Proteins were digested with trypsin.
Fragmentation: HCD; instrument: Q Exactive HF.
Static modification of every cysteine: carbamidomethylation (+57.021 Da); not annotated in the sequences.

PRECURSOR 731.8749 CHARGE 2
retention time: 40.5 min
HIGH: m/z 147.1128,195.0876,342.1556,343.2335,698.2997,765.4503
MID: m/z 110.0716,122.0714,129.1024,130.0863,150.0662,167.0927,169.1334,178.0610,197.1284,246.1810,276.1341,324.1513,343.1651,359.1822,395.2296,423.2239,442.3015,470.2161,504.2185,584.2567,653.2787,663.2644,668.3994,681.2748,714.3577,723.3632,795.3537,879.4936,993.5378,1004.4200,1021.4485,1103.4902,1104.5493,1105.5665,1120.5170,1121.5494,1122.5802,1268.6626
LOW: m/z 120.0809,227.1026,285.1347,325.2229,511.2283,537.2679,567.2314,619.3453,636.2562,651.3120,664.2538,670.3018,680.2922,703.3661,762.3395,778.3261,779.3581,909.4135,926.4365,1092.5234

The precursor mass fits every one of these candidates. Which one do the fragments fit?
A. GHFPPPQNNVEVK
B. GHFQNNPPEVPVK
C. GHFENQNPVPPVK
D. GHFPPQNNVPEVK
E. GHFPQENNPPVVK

Choice B (GHFQNNPPEVPVK). Matched fragment ions of the b and y series: 6 for A, 19 for B, 8 for C, 6 for D and 9 for E.

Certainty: high
Fragment assignments: [(110.0716, "H immonium"), (120.0809, "F immonium"), (129.1024, "y1-H2O"), (130.0863, "y1-NH3"), (147.1128, "y1"), (167.0927, "a2"), (169.1334, "int. VP-CO"), (195.0876, "b2"), (197.1284, "int. VP"), (227.1026, "int. PE"), (246.1810, "y2"), (276.1341, "int. FQ"), (285.1347, "int. HF"), (325.2229, "y3-H2O"), (342.1556, "b3"), (343.2335, "y3"), (423.2239, "int. PPEV"), (442.3015, "y4"), (470.2161, "b4"), (504.2185, "int. FQNN"), (511.2283, "b9^2"), (567.2314, "b5-NH3"), (584.2567, "b5"), (619.3453, "int. PPEVPV"), (668.3994, "y6"), (670.3018, "a6"), (680.2922, "b6-H2O"), (681.2748, "b6-NH3"), (698.2997, "b6"), (703.3661, "y12^2"), (723.3632, "prec-NH3^2"), (765.4503, "y7"), (778.3261, "b7-NH3"), (795.3537, "b7"), (879.4936, "y8"), (993.5378, "y9"), (1004.4200, "b9-NH3"), (1021.4485, "b9"), (1092.5234, "a10"), (1103.4902, "b10-NH3"), (1120.5170, "b10"), (1268.6626, "y11")]